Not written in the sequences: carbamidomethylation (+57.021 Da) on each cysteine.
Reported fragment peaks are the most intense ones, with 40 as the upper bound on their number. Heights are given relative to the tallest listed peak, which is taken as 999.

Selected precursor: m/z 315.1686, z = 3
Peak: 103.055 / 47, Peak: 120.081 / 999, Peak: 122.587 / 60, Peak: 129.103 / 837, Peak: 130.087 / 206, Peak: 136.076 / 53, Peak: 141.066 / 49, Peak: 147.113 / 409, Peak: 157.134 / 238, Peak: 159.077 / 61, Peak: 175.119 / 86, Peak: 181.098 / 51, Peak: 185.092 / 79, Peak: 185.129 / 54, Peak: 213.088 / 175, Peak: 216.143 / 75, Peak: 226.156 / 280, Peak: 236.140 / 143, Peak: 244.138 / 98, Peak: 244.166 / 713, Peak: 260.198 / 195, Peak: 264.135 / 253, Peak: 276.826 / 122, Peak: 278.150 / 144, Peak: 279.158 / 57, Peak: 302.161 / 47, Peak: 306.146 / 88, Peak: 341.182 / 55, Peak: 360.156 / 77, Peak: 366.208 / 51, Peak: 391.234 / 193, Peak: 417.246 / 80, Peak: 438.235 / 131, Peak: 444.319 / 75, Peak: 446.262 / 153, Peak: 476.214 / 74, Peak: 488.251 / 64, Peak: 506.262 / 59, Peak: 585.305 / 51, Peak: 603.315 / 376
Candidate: DPKPDFPK
Conf.: 0.99
Calculated monoisotopic mass: 942.4811 Da; Intensity explained: 71%; Bond coverage: 7 of 7; Source protein: Uncharacterized protein C5orf46 (C5orf46, Q6UWT4); Location: 40-47; Taxon: Homo sapiens; Stretches of unproven order: none
Annotation: {"120.081": "imm(F)", "122.587": "y2 2+", "129.103": "y1-H2O", "130.087": "y1-NH3", "147.113": "y1", "185.092": "a2", "213.088": "b2", "226.156": "y2-H2O", "244.166": "y2", "276.826": "y7 3+", "302.161": "y5 2+", "341.182": "b3", "360.156": "PDF internal", "366.208": "y6 2+", "391.234": "y3", "438.235": "b4", "488.251": "y4-H2O", "506.262": "y4", "585.305": "y5-H2O", "603.315": "y5"}

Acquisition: Sample source (organism): Homo sapiens. Experimental condition: material: stimulated saliva; extract: LysC and trypsin digest; method: nano-LC C18 reversed phase, Q Exactive HF, top12 DDA HCD. Protease: trypsin. For these spectra the fragmentation method was HCD.